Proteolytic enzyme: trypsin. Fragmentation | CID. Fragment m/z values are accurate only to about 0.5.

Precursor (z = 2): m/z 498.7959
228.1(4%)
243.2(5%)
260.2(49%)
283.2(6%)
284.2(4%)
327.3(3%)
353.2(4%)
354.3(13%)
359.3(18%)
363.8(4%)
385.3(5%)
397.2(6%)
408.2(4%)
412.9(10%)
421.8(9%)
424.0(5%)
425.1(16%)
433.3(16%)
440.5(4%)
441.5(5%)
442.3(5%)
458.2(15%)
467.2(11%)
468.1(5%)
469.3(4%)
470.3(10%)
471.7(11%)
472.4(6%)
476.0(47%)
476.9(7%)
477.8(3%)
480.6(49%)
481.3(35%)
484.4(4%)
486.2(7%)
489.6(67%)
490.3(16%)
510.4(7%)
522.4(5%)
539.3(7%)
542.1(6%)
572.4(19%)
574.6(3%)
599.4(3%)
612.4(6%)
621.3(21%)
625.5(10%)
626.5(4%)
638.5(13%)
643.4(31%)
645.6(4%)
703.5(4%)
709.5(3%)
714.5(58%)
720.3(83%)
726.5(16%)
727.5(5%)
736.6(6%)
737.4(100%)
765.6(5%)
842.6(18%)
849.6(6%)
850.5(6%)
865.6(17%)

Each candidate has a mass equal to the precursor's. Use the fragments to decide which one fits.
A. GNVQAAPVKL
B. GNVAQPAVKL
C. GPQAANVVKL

The answer is C, GPQAANVVKL.

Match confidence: 99%
Peaks accounted for: 243.2: y2-NH3, 260.2: y2, 283.2: b3, 354.3: b4, 359.3: y3, 397.2: a5, 408.2: b5-NH3, 421.8: y8 2+, 425.1: b5, 433.3: b9 2+, 458.2: y4, 470.3: y9 2+, 489.6: p-H2O 2+, 539.3: b6, 572.4: y5, 621.3: b7-NH3, 625.5: y6-H2O, 638.5: b7, 643.4: y6, 714.5: y7, 737.4: b8, 842.6: y8, 865.6: b9